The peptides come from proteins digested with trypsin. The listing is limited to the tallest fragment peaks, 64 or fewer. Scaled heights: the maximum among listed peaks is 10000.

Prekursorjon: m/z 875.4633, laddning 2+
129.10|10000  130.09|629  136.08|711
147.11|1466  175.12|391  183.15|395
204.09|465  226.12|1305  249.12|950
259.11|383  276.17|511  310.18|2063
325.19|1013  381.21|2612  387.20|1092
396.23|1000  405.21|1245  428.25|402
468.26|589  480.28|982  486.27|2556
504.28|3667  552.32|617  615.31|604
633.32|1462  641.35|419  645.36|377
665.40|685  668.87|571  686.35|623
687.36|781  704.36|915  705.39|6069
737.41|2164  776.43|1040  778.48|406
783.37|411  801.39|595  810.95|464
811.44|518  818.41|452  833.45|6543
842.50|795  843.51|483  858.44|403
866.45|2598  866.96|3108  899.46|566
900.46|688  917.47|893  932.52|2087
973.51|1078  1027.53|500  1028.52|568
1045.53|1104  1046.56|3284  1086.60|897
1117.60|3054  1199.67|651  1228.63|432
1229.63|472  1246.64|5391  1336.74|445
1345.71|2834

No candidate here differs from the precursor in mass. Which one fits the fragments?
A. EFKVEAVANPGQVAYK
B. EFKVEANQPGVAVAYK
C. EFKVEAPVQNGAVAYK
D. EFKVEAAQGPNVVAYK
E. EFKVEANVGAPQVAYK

The answer is E, EFKVEANVGAPQVAYK. Matched b and y fragment ions: 14 for A, 16 for B, 14 for C, 14 for D and 20 for E.

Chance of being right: 99%
Matched peaks: 129.10 y1-H2O, 130.09 y1-NH3, 136.08 Y immonium, 147.11 y1, 226.12 internal-PQ, 249.12 a2, 259.11 b2-H2O, 276.17 internal-FK, 310.18 y2, 325.19 internal-PQV, 381.21 y3, 387.20 b3-H2O, 396.23 internal-APQV, 405.21 b3, 428.25 internal-KVEA, 480.28 y4, 486.27 b4-H2O, 504.28 b4, 615.31 b5-H2O, 633.32 b5, 686.35 b6-H2O, 704.36 b6, 705.39 y6, 737.41 y14^2, 776.43 y7, 801.39 b7-NH3, 818.41 b7, 833.45 y8, 866.45 p-H2O^2, 866.96 p-H2O^2 iso1, 899.46 b8-H2O, 917.47 b8, 932.52 y9, 1045.53 b10, 1046.56 y10, 1117.60 y11, 1228.63 y12-H2O, 1229.63 y12-H2O iso1, 1246.64 y12, 1345.71 y13